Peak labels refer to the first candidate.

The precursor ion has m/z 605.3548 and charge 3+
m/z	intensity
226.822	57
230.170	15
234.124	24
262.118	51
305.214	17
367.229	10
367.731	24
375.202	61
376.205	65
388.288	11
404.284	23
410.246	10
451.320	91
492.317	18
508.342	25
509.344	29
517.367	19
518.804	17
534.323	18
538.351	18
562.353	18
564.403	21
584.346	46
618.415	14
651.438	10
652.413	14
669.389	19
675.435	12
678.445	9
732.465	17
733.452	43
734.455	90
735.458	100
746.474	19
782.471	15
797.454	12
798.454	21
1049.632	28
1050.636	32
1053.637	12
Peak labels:
451.320	y1 +K(tmtpro)
564.403	y2 +I
651.438	y3 +S
404.284	b1 +(tmtpro)-V
517.367	b2 +L
618.415	b3 +T
732.465	b4 +N
305.214	whole tag
Best match: (tmtpro)-VLTNSETNSIK(tmtpro)
Reliability: 99%
Chemical formula: C66[13C]14H138N16[15N]4O26
Calculated mass: 1813.0442 Da
Precursor mass error: -0.9 ppm
Bond coverage: 7 of 10

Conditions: Digestion enzyme: trypsin. Instrument = Orbitrap Fusion Lumos.